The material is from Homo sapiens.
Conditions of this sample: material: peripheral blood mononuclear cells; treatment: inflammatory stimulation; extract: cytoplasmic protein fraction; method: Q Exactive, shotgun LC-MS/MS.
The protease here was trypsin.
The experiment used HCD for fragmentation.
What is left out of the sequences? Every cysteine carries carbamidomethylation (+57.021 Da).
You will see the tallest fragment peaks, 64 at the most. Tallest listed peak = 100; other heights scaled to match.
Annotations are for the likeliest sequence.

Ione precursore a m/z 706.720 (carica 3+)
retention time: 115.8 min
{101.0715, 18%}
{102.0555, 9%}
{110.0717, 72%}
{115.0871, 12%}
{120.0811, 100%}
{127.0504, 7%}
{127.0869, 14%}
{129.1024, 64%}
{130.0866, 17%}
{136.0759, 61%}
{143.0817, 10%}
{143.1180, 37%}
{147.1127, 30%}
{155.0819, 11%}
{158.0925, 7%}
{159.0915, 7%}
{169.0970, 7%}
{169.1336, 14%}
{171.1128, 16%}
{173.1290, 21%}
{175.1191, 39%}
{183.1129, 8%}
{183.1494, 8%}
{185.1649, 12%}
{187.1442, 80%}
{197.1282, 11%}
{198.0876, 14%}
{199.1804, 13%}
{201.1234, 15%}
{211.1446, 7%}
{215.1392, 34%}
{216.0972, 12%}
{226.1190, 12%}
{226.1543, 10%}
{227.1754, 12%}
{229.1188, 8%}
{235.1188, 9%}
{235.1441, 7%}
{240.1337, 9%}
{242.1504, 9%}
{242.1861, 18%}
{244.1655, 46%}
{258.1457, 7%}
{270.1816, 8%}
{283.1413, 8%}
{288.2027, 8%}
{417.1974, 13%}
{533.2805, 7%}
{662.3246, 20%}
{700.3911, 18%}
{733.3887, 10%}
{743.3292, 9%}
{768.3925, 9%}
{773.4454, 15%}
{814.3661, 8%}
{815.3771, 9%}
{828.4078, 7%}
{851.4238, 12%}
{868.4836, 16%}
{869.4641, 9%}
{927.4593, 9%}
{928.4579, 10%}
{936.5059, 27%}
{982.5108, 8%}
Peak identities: 102.0555 immonium E, 129.1024 y1-18, 130.0866 y1-17, 136.0759 immonium Y, 147.1127 y1, 187.1442 a2, 197.1282 b2-18, 215.1392 b2, 226.1543 y2-18, 244.1655 y2, 283.1413 internal PAN, 417.1974 internal STVE, 533.2805 b10-18^2, 700.3911 b6, 773.4454 y7, 868.4836 b8, 936.5059 y8, 982.5108 b9
Sequence: TILKEDPANTVYSTVEIPK [probable]
Mods: none; Molecular formula: C95H156N22O32; Calculated mass: 2117.1256 Da; Matched intensity: 40%; From protein: SLAM family member 7 (SLAMF7, Q9NQ25); Position in protein: 293-311; Species: Homo sapiens; Residues the ladder does not order: T1-I2, L3-D6, P7-A8, T10-V11, S13-I17